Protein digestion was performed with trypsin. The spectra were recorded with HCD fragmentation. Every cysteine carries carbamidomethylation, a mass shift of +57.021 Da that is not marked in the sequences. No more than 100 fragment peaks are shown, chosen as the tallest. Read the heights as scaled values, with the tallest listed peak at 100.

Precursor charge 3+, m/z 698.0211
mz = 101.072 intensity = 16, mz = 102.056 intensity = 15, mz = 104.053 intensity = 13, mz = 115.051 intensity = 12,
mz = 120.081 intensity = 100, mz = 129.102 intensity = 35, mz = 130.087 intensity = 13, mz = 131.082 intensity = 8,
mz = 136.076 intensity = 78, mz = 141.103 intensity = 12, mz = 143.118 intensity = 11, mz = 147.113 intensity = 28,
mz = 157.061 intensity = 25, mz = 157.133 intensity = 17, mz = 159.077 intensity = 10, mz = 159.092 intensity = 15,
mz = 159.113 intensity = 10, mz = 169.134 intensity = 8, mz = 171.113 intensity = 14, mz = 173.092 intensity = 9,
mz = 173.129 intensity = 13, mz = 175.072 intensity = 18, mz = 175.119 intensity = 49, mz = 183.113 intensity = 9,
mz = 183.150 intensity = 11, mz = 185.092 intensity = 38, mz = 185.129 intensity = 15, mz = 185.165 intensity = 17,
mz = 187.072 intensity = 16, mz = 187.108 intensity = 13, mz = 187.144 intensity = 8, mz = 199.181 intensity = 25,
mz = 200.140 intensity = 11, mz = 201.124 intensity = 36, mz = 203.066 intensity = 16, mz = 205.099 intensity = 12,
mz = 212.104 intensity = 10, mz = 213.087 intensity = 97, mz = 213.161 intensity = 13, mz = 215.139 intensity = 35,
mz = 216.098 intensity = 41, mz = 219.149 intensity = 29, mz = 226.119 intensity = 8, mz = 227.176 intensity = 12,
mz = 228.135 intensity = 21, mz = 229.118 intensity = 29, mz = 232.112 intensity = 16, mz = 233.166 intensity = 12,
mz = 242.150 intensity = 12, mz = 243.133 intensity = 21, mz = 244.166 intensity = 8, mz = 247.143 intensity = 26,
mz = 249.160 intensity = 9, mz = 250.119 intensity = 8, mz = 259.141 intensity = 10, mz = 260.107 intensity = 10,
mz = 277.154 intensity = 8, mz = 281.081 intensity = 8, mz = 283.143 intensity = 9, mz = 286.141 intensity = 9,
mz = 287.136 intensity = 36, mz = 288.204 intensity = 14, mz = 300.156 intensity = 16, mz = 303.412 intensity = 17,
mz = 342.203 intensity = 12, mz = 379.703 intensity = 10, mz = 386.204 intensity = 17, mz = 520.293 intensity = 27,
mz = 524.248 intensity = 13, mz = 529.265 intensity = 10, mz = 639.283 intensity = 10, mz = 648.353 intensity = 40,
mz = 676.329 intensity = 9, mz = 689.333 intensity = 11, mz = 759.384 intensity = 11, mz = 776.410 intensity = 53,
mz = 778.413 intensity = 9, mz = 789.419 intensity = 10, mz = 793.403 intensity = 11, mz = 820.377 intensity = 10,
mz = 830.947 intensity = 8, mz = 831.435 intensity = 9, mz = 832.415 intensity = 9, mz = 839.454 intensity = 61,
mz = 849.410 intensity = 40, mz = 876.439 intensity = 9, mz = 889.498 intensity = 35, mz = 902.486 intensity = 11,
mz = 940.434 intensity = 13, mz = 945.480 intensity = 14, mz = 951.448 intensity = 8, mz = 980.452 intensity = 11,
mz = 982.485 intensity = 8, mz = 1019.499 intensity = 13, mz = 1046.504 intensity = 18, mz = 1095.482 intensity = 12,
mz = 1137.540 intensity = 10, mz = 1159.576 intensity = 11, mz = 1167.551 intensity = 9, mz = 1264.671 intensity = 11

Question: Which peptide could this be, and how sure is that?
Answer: SDPDPSTKDFLLQQTMLR
Certainty: 99%
Other contenders: none

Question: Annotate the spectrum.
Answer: 101.07 = imm(Q); 104.05 = imm(M); 120.08 = imm(F); 175.07 = a2; 175.12 = y1; 203.07 = b2; 286.14 = int(PST); 288.20 = y2; 379.70 = y6-H2O++; 520.29 = y4; 529.27 = int(PSTKD); 648.35 = y5; 676.33 = int(PSTKDF); 759.38 = y6-NH3; 776.41 = y6; 830.95 = y14-NH3++; 839.45 = y14++; 889.50 = y7; 1264.67 = y10

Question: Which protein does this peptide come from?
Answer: Lactoylglutathione lyase (Glo1, Q9CPU0, Mus musculus), residues 21 to 38.

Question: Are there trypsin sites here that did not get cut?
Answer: Missed cleavages: 1; C-terminal to K8.